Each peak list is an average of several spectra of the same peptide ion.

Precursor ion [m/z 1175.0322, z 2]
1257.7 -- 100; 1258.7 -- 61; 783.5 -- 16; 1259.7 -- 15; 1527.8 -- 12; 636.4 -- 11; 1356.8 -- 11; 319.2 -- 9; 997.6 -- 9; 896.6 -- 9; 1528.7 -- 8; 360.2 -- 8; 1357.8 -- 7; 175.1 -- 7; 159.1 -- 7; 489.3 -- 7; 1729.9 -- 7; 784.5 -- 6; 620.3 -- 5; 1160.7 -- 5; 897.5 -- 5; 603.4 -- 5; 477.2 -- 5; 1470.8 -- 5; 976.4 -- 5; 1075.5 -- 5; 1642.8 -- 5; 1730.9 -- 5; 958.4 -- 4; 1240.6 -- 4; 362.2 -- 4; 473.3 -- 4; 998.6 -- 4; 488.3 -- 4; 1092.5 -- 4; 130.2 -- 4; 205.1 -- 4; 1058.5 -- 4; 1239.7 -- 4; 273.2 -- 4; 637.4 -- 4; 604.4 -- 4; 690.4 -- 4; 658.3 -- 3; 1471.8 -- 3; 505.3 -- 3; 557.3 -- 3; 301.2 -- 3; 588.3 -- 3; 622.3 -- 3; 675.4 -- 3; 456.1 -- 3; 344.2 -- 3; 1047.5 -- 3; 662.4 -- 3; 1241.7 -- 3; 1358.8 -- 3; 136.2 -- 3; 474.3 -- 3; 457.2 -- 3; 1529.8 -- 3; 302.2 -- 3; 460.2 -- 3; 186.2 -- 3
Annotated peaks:
y1: 175.1
y3: 360.2
y4: 489.3
y5: 636.4
y6: 783.5
y7: 896.6
y8: 997.6
y9: 1160.7
y10: 1257.7
y11: 1356.8
y12: 1470.8
y13: 1527.8
y14: 1642.8
y15: 1729.9
b2: 205.1
b3: 319.2
b4: 505.3
b5: 620.3
b10: 1092.5
y10-H2O: 1239.7
y10-NH3: 1240.6
b3-H2O: 301.2
b4-NH3: 488.3
b5-NH3: 603.4
b6-NH3: 690.4
b9-NH3: 976.4
b10-NH3: 1075.5
a4: 477.2
imm. Y: 136.2
imm. W: 159.1
y5 iso1: 637.4
y6 iso1: 784.5
y7 iso1: 897.5
y8 iso1: 998.6
y10-NH3 iso1: 1241.7
y10 iso1: 1258.7
y11 iso1: 1357.8
y12 iso1: 1471.8
y13 iso1: 1528.7
y15 iso1: 1730.9
Proposed peptides: {"FGNWDSDGNVPYTLFFENAR": 0.99}
Modifications: none
Calculated monoisotopic mass: 2348.0498 Da
Explained intensity: 81%
Residues the ladder does not order: F1-G2, N18-A19

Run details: The sample derives from Zea mays. Fragmentation mode: HCD. Expect fragment mass errors of up to 0.5 m/z.